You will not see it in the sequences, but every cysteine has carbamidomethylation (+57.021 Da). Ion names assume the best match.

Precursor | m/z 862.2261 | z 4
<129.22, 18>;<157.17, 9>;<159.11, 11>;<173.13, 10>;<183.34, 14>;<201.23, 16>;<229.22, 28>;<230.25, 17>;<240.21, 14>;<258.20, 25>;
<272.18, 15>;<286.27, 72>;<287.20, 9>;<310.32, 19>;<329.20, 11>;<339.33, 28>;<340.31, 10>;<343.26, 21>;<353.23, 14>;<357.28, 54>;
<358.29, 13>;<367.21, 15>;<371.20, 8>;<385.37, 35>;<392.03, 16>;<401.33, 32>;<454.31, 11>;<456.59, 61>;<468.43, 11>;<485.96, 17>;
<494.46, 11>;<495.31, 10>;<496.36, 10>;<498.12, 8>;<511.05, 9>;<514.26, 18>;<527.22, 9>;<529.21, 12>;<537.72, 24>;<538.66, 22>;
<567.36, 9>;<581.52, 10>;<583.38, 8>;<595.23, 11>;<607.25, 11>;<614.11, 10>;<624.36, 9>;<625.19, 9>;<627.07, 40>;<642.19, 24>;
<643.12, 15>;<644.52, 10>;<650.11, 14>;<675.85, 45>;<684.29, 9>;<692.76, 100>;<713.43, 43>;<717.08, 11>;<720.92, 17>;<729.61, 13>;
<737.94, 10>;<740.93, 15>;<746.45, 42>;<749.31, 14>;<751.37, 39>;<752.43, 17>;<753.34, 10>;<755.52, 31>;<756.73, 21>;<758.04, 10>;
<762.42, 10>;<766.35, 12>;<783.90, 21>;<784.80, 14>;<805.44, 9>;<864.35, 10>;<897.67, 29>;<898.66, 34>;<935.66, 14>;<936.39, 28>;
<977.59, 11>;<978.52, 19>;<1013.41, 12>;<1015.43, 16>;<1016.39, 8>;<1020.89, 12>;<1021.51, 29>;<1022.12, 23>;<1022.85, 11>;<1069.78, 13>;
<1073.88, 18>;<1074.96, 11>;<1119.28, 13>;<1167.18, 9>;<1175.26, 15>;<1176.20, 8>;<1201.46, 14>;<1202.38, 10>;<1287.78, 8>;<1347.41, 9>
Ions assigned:
329.20  y3 +PGR
392.03  y7^2+
456.59  y8^2+ +E
627.07  y11^2+ +LID
1013.41  y18^2+
675.85  y18^3+
1069.78  y19^2+ +I
713.43  y19^3+
1119.28  y20^2+ +V
746.45  y20^3+
229.22  b2 +ID
286.27  b3 +G
385.37  b4 +V
514.26  b5 +E
755.52  b7 +QL
805.44  b15^2+
157.17  y1-18
496.36  b5-18
624.36  b6-18
201.23  a2
258.20  a3
357.28  a4
Interpretation: IDGVEQLNNILVIGMTN[+0.9840]RPDLIDEALLRPGR
ID confidence: 0.60
Not ruled out: IDGVEQLNNILVIGMTNRPDLIDEALLRPGR picked at isotope +1, probability 0.25
Source protein: Vesicle-fusing ATPase (Nsf, P46460) | Location: 358-388 | Measured neutral mass: 3444.875 Da

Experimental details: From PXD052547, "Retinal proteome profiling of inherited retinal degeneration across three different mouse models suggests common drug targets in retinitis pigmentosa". The material is from Mus musculus. The sample: material: retina; genotype: RhoP23H/WT heterozygous; health: retinitis pigmentosa model (autosomal dominant). The digest was prepared with trypsin. Instrument = Orbitrap Fusion Lumos; fragmentation = HCD. Fragment masses are of low resolution, good to about 0.5 m/z.